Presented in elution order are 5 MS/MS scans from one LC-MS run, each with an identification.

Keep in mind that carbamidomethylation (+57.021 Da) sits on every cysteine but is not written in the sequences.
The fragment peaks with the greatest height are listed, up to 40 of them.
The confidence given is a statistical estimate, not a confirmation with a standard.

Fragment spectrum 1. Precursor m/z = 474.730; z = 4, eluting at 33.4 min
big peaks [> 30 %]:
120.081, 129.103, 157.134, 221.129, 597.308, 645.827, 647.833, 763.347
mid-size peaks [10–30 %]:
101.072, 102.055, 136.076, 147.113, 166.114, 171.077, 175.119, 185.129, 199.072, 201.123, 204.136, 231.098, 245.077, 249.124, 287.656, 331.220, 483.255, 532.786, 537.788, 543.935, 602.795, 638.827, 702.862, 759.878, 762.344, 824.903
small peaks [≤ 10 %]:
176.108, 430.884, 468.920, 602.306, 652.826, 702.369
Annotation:
y1 +R 175.119
y2 +R 331.220
y2++ 166.114
y4++ +QD 287.656
y9++ 537.788
y10++ +E 602.306
y11++ +S 645.827
y11+++ 430.884
y12++ +I 702.369
y13++ +D 759.878
b2 +TF 249.124
a2 221.129
Q immonium 101.072
E immonium 102.055
F immonium 120.081
Possible peptides:
  TFEDISEKGSLDQDRR (fairly confident)

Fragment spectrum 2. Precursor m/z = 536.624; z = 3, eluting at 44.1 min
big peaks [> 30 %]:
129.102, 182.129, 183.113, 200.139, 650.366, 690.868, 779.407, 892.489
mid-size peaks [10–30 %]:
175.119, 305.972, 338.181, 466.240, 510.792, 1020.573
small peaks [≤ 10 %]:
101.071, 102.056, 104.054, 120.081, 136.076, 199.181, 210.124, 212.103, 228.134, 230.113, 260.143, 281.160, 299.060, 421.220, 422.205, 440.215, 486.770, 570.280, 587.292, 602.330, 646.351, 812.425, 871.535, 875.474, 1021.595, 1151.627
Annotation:
y1 +R 175.119
y2 +Y 338.181
y3 +Q 466.240
y5 +LA 650.366
y6 +E 779.407
y7 +L 892.489
y8 +K 1020.573
y8++ 510.792
y9 +M 1151.627
y12++ +AGT 690.868
b2 +QV 228.134
y7-NH3 875.474
y11-H2O++ 646.351
b2-H2O 210.124
b3-H2O 281.160
b5-NH3 440.215
b8-NH3 812.425
a1 101.071
a2 200.139
internal AGT-H2O 212.103
internal AGT 230.113
internal MK 260.143
E immonium 102.056
M immonium 104.054
Y immonium 136.076
Possible peptides:
  QVAGTMKLELAQYR (confident)

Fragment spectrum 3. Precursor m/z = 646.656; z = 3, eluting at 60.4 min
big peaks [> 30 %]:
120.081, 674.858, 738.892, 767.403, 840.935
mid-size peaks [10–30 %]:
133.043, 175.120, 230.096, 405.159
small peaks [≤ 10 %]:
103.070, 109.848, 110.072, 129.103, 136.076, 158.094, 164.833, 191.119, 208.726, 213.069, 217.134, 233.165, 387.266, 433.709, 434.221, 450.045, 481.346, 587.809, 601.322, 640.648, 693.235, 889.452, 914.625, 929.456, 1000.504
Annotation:
y1 +R 175.120
y3 +CV 434.221
y11++ 601.322
y12++ +F 674.858
y14++ +GA 738.892
y15++ +G 767.403
y16++ +F 840.935
y17++ +P 889.452
b3 +CPF 405.159
y1-NH3 158.094
y8-NH3 929.456
y9-NH3 1000.504
a1 133.043
a2 230.096
p-H2O+++ 640.648
F immonium 120.081
Possible peptides:
  CPFGGAFALAAGLRDCVR (fairly confident)

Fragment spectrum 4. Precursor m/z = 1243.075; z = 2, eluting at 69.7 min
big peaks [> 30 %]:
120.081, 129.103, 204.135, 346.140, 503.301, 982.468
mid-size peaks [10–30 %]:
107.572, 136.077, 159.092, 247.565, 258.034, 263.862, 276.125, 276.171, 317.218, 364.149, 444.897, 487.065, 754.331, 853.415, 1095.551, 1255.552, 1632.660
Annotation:
y2 +GK 204.135
y3 +L 317.218
y4 +W 503.301
y8 982.468
y9 +I 1095.551
b3 +DTF 364.149
b6 +FKD 754.331
b7 +V 853.415
y1-H2O 129.103
b3-H2O 346.140
internal FK 276.171
F immonium 120.081
Y immonium 136.077
W immonium 159.092
Possible peptides:
  DTFFKDVDYVCISDNYWLGK (fairly confident)

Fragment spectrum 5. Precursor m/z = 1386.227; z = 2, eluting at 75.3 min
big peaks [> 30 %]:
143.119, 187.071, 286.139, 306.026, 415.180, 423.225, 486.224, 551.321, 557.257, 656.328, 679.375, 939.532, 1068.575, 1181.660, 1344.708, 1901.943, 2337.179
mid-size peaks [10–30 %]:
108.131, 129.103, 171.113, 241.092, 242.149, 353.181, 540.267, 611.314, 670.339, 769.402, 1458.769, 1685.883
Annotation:
y3 +FEK 423.225
y4 +K 551.321
y5 +Q 679.375
y7 +FL 939.532
y8 +E 1068.575
y9 +L 1181.660
y10 +Y 1344.708
b2 +AV 171.113
b7 656.328
b8 +L 769.402
y1-H2O 129.103
a2 143.119
internal GE 187.071
internal LQ 242.149
internal VGE 286.139
internal VGEE 415.180
Possible peptides:
  AVVGEEALTSEDLLYLEFLQKFEK (fairly confident)

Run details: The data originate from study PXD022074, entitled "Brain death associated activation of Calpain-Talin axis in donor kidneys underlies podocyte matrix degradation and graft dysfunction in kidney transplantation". Organism: Homo sapiens. Sample conditions: run type: fraction series; material: kidney cortex biopsy, pooled; fraction: gel slice 13. Digested with trypsin. Analysis was carried out on Q Exactive HF.